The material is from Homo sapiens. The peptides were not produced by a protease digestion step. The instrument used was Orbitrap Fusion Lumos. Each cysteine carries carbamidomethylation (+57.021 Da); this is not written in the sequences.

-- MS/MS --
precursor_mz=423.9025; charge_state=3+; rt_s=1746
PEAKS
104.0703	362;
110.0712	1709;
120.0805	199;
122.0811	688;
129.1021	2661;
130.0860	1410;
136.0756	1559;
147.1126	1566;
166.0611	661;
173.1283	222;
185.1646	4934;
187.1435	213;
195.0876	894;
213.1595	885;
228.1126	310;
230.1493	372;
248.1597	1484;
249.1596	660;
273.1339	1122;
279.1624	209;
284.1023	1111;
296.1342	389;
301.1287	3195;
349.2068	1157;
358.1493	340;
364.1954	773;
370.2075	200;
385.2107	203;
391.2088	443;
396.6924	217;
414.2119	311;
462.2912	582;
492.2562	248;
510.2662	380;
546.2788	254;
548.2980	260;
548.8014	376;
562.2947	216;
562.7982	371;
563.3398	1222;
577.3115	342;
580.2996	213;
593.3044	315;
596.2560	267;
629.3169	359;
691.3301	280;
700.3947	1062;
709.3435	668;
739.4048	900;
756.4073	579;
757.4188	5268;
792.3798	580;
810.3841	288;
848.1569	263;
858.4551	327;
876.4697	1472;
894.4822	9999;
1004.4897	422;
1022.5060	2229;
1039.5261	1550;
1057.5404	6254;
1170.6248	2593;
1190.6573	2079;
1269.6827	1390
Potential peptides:
#1 VIYHGHTLTTK [0.99]
Calculated mass: 1268.6877 Da | Precursor error: -1.6 ppm | Bonds covered: 10 of 10 | From protein: 1-phosphatidylinositol 4,5-bisphosphate phosphodiesterase gamma-1 (PLCG1, P19174) | Protein positions: 377-387 | Taxon: Homo sapiens | Observed mass: 1268.686 Da | Stretches of unproven order: none
Labelled peaks:
m/z 894.4822: y8
m/z 1057.5404: y9
m/z 757.4188: y7
m/z 185.1646: a2
m/z 301.1287: internal-YH
m/z 129.1021: y1-H2O
m/z 1170.6248: y10
m/z 110.0712: immonium H
m/z 147.1126: y1
m/z 136.0756: immonium Y
m/z 1039.5261: y9-H2O
m/z 248.1597: y2
m/z 876.4697: y8-H2O
m/z 130.0860: y1-NH3
m/z 563.3398: y5
m/z 349.2068: y3
m/z 273.1339: internal-YH-CO
m/z 700.3947: y6
m/z 739.4048: y7-H2O
m/z 195.0876: internal-HG
m/z 213.1595: b2
m/z 462.2912: y4
m/z 296.1342: internal-GHT
m/z 230.1493: y2-H2O
m/z 358.1493: internal-YHG
m/z 414.2119: internal-IYH
m/z 562.2947: b10^2+
m/z 370.2075: y7-H2O^2+